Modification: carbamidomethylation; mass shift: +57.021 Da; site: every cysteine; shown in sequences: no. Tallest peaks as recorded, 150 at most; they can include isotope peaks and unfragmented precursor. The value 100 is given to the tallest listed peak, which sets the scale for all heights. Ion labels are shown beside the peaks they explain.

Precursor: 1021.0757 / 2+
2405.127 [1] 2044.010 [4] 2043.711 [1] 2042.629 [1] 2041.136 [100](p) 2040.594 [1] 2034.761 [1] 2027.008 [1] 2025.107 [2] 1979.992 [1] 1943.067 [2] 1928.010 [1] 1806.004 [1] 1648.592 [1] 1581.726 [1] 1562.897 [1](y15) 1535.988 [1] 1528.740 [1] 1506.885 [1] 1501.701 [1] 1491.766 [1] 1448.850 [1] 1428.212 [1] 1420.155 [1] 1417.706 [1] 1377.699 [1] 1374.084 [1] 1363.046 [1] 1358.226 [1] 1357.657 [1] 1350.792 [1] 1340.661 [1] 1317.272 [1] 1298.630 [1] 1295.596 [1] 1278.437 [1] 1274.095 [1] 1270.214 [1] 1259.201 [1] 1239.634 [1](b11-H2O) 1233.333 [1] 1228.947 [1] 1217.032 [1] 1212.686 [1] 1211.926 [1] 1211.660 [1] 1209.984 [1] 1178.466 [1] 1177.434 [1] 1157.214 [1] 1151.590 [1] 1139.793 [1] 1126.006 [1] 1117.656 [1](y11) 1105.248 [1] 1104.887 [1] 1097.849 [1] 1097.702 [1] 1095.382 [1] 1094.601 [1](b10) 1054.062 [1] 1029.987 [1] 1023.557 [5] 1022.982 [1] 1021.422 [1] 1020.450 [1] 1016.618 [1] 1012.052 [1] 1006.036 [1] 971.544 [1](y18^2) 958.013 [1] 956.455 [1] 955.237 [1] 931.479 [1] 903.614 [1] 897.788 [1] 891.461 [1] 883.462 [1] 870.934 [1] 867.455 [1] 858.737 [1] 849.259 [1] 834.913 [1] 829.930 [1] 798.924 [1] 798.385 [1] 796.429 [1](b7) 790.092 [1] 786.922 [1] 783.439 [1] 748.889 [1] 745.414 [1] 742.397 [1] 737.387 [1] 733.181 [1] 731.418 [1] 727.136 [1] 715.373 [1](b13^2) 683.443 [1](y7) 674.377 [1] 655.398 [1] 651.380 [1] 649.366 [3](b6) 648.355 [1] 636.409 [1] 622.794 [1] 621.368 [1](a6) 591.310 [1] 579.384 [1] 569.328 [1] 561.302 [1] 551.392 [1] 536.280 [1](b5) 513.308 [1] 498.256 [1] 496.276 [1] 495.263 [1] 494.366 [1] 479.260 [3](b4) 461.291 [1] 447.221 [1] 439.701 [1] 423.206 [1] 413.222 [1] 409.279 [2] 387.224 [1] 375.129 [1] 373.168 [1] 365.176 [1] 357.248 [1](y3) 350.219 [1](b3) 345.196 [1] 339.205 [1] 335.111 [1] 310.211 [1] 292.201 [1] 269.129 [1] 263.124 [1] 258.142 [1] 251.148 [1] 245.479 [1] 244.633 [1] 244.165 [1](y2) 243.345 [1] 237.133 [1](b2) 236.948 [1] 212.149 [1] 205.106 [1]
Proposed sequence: VHLEGIFQAVYTAGVVLPK (strong, 90%)
Formula: C97H153N23O25
Error: -1.9 ppm
Explained intensity: 57%
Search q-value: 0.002
From protein: Glycylpeptide N-tetradecanoyltransferase 1 (Nmt1, O70310)
Neutral mass: 2040.137 Da

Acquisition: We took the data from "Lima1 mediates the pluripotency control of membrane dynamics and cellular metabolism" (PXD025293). The sample was taken from Mus musculus. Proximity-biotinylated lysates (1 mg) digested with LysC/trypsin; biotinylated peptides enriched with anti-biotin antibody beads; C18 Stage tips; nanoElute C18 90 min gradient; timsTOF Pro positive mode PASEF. Recorded for this sample: treatment: proximity-dependent biotinylation of Lima1 interactors; extract: anti-biotin antibody enrichment of biotinylated peptides. Digested with trypsin. MS used: timsTOF Pro. Note that fragments of known charge are reported as if singly charged.